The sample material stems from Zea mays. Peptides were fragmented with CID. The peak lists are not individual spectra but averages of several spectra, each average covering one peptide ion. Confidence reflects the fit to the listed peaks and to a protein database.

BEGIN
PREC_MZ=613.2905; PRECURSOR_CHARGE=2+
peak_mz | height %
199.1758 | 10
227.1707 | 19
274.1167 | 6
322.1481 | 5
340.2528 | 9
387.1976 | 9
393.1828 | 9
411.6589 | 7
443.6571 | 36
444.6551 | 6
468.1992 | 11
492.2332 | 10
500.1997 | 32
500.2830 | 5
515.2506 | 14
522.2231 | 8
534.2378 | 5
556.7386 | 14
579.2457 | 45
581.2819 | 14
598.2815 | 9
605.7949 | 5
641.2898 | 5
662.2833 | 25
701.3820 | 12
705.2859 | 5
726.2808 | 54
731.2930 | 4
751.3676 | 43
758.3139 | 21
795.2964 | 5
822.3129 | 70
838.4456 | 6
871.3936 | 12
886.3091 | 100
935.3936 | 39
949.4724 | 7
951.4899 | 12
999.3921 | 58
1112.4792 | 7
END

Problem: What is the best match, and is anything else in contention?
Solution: LLIC[Carbamidomethyl]M[Oxidation]GEAM[Oxidation]R
Certainty: confident, 99%

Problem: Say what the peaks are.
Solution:
199.1758: a2+
227.1707: b2+
274.1167: int(IC[Carbamidomethyl])
322.1481: y2+
340.2528: b3+
387.1976: int(LIC[Carbamidomethyl])
393.1828: y3+
411.6589: y7-CH4SO++
443.6571: y7++
468.1992: y8-CH4SO++
500.1997: y8++
500.2830: b4+
515.2506: y5-CH4SO+
522.2231: y4+
534.2378: int(LIC[Carbamidomethyl]M[Oxidation])
556.7386: y9++
579.2457: y5+
581.2819: precursor-CH4SO++
662.2833: y6-CH4SO+
726.2808: y6+
822.3129: y7-CH4SO+
886.3091: y7+
935.3936: y8-CH4SO+
999.3921: y8+
1112.4792: y9+

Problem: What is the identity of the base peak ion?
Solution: The peak at m/z 886.3091 is assigned to y7+, which represents the last 7 residues (CMGEAMR), charge 1+.

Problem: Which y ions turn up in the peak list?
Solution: y2, y3, y4, y5, y6, y7, y8 and y9.